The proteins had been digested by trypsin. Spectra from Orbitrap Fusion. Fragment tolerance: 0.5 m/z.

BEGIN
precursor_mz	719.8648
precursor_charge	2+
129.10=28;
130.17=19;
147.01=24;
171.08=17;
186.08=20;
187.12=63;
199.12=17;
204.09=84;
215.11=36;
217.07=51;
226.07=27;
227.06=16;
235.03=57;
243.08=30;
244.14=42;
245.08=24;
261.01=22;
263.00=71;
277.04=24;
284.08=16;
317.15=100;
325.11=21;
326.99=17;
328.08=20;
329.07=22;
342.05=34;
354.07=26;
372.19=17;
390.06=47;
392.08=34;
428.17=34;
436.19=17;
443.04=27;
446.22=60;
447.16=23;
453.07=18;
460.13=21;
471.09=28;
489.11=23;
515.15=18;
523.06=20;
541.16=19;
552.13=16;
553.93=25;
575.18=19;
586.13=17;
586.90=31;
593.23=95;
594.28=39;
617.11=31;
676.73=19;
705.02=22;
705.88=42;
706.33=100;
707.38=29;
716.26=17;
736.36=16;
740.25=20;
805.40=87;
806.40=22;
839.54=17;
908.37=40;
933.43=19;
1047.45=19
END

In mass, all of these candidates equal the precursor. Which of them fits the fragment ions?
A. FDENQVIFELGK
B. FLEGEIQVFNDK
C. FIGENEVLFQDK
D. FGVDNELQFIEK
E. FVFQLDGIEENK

Answer: A

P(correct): 0.99
Peak identities:
y6	706.33
y3	317.15
y5	593.23
y7	805.40
y2	204.09
b2	263.00
y4	446.22
a2	235.03
y5 iso1	594.28
b3	392.08
b5-NH3	617.11
y6 iso1	707.38
y1-H2O	129.10
y1	147.01
y4 iso1	447.16
b4-NH3	489.11
y7 iso1	806.40
y2-H2O	186.08
y8	933.43
y9	1047.45
b6-NH3	716.26